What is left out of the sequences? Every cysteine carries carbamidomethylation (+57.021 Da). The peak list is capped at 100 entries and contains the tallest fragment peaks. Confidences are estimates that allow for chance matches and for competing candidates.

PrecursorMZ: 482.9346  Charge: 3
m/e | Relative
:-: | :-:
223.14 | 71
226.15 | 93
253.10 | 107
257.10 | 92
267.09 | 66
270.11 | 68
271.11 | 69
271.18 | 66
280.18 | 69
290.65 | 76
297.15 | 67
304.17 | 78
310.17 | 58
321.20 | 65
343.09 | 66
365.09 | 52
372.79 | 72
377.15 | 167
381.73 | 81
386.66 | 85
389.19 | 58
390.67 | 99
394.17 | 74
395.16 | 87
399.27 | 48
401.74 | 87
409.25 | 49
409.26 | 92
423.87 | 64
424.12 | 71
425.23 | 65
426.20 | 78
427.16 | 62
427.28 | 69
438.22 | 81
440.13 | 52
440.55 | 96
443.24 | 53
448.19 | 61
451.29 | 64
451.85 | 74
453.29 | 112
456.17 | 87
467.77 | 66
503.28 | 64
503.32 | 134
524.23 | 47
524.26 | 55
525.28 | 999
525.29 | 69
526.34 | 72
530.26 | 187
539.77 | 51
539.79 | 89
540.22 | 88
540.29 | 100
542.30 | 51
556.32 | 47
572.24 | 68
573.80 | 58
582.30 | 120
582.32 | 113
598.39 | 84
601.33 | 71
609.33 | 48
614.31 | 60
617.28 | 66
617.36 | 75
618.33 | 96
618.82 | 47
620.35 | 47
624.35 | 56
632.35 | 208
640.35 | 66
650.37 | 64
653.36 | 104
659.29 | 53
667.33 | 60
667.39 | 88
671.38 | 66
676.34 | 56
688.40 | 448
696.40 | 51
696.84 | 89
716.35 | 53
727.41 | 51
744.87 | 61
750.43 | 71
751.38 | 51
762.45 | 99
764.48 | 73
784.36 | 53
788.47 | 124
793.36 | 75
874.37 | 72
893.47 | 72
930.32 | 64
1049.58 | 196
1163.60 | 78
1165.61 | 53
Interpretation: ALVNDFVGQKLDK
Reliability: 90%
Share of listed intensity explained: 25%
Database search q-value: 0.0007
Protein match: Methylglutaconyl-CoA hydratase (CCNA_02251, A0A0H3CA75)
Location: 231-243
Taxon: Caulobacter vibrioides
Neutral mass: 1445.782 Da
What each peak is: 503.32 is y4, 688.40 is y6, 467.77 is y8^2, 1049.58 is y9, 525.28 is y9^2, 1163.60 is y10, 582.30 is y10^2, 671.38 is y6-NH3, 573.80 is y10-NH3^2, 304.17 is internal FVG

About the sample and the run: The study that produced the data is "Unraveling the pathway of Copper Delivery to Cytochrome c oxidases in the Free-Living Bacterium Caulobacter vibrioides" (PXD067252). Sample from Caulobacter vibrioides NA1000. Recorded for this sample: strain: NA1000; material: whole cells. The enzyme used for digestion was trypsin. Source instrument: timsTOF Pro.